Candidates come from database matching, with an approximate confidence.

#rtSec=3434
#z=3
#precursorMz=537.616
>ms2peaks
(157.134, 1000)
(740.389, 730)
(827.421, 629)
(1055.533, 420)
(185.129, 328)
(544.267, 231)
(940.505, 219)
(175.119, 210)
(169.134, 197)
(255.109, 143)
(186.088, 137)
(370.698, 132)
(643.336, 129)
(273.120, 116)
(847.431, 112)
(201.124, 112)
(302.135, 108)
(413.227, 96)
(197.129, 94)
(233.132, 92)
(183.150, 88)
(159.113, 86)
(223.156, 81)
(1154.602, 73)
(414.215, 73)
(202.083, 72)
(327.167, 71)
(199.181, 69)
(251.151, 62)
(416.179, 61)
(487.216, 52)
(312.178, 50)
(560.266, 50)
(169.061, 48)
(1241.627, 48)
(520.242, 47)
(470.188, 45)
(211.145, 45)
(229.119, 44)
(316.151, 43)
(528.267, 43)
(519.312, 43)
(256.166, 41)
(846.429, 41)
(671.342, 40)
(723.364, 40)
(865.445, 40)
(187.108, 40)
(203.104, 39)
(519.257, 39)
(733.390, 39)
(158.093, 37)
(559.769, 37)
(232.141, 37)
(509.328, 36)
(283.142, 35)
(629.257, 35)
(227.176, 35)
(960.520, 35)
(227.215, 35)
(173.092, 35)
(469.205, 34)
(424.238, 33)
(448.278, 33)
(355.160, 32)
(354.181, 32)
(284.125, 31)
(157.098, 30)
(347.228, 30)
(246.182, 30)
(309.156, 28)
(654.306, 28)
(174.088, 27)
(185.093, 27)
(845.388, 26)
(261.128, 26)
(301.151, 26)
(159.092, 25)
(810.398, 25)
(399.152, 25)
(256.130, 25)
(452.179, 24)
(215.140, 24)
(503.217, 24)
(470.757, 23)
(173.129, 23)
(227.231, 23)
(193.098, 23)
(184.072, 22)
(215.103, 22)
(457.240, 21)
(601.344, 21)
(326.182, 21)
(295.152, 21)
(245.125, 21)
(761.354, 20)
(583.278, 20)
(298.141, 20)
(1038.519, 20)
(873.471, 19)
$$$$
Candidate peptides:
* AIANSVDISPVMTHR - 99%
Molecular formula: C68H115N21O22S | Calculated monoisotopic mass: 1609.8246 Da | Matched intensity: 75% | Source protein: Drebrin (dbn1, A0A8M3ALR8) | Protein positions: 300-314 | Species: Danio rerio | Measured neutral mass: 1609.826 Da | Order taken from the database: A1-I2
Fragment matches:
175.119: y1
312.178: y2
413.227: y3
544.267: y4
643.336: y5
740.389: y6
370.698: y6 2+
827.421: y7
414.215: y7 2+
940.505: y8
470.757: y8 2+
1055.533: y9
528.267: y9 2+
1154.602: y10
1241.627: y11
185.129: b2
256.166: b3
457.240: b5
671.342: b7
158.093: y1-NH3
295.152: y2-NH3
723.364: y6-NH3
810.398: y7-NH3
654.306: b7-NH3
157.134: a2
157.098: internal-SP-CO
159.113: internal-SV-CO
169.134: internal-PV-CO
173.129: internal-IS-CO
174.088: internal-NS-CO
184.072: internal-NS-H2O
185.093: internal-SP
186.088: internal-AN
187.108: internal-SV
197.129: internal-PV
201.124: internal-IS
202.083: internal-NS
215.103: internal-VD
229.119: internal-DI
255.109: internal-ANS-H2O
273.120: internal-ANS
283.142: internal-NSV-H2O
284.125: internal-SVD-H2O
298.141: internal-DIS-H2O
301.151: internal-NSV
302.135: internal-SVD
316.151: internal-DIS
416.179: internal-NSVD

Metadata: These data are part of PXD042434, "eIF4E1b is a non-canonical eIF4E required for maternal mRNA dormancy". Sample species: Danio rerio. The proteins underwent trypsin digestion. MS/MS fragmentation: HCD.